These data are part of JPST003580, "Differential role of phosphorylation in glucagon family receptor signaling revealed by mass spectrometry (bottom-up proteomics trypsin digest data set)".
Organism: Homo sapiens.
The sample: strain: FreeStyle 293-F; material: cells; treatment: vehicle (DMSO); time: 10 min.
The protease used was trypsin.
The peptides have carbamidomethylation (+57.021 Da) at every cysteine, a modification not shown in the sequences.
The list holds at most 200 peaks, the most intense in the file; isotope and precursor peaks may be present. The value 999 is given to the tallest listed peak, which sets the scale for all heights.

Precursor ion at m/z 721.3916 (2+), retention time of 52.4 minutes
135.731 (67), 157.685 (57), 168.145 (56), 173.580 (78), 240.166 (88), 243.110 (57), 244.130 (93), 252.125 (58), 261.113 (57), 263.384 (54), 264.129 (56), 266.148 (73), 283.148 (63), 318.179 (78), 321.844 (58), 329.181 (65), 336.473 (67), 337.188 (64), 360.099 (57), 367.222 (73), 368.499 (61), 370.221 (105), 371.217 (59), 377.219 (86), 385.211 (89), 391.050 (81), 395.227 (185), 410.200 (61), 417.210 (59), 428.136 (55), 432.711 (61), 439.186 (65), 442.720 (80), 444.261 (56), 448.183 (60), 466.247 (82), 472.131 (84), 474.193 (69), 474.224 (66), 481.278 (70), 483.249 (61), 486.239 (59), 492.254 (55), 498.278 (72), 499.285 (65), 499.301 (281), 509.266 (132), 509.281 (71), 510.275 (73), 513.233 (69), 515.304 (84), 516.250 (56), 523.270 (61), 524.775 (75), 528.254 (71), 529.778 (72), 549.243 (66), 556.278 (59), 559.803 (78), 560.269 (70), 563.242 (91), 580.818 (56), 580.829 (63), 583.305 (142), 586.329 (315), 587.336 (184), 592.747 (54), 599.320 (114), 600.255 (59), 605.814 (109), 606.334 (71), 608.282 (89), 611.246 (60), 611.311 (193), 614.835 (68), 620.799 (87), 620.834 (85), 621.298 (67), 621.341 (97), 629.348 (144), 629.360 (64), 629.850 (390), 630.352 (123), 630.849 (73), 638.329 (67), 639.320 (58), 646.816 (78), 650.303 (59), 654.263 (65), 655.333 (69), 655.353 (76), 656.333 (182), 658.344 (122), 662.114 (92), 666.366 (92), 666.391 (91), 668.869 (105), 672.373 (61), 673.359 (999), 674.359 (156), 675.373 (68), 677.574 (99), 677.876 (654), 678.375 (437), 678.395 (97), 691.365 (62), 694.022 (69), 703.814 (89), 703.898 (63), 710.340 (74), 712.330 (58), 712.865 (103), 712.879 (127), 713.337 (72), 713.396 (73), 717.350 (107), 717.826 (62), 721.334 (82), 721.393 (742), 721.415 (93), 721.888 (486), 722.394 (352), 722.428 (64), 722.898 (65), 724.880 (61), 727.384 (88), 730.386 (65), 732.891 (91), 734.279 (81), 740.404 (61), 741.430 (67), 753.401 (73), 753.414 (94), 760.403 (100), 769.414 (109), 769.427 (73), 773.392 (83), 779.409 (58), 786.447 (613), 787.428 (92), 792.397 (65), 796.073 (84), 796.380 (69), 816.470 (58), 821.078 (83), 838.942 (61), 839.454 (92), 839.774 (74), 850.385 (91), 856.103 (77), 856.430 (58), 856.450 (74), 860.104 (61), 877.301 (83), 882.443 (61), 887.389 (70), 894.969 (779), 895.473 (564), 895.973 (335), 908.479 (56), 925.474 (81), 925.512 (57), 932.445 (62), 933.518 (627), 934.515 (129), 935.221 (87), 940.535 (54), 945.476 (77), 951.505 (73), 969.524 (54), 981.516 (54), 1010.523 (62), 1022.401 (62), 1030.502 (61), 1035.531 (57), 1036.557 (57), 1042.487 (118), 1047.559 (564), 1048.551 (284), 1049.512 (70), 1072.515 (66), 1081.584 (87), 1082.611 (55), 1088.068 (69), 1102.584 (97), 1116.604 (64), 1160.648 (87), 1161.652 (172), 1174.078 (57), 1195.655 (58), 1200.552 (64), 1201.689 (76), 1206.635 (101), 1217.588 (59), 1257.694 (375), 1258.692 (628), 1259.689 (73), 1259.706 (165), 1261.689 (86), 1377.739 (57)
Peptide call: SPPLNFLSSPVQR (high)
Modified residues: none
Elemental formula: C65H104N18O19
Share of listed intensity explained: 39%
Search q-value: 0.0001
From protein: Exportin-4 (XPO4, Q9C0E2)
Residues: 737-749
Organism: Homo sapiens
Fragment ions: [(499.30, "y4"), (586.33, "y5"), (673.36, "y6"), (337.19, "y6++"), (786.45, "y7"), (933.52, "y8"), (1047.56, "y9"), (1160.65, "y10"), (580.82, "y10++"), (1257.69, "y11"), (629.35, "y11++"), (677.88, "y12++"), (395.23, "b4"), (509.27, "b5"), (656.33, "b6"), (769.43, "b7"), (856.45, "b8"), (655.35, "y6-H2O"), (769.41, "y7-NH3"), (385.21, "y7-NH3++"), (620.83, "y11-NH3++"), (668.87, "y12-H2O++"), (264.13, "b3-H2O"), (377.22, "b4-H2O"), (638.33, "b6-H2O"), (639.32, "b6-NH3"), (925.47, "b9-H2O"), (481.28, "a5"), (741.43, "a7"), (712.88, "p-NH3++"), (721.39, "p++"), (672.37, "int. PLNFLS"), (587.34, "y5 isotope"), (621.34, "y11-NH3++ isotope"), (674.36, "y6 isotope"), (678.38, "y12++ isotope"), (721.89, "p++ isotope"), (722.39, "p++ 2nd isotope"), (722.90, "p++ 3rd isotope"), (934.52, "y8 isotope")]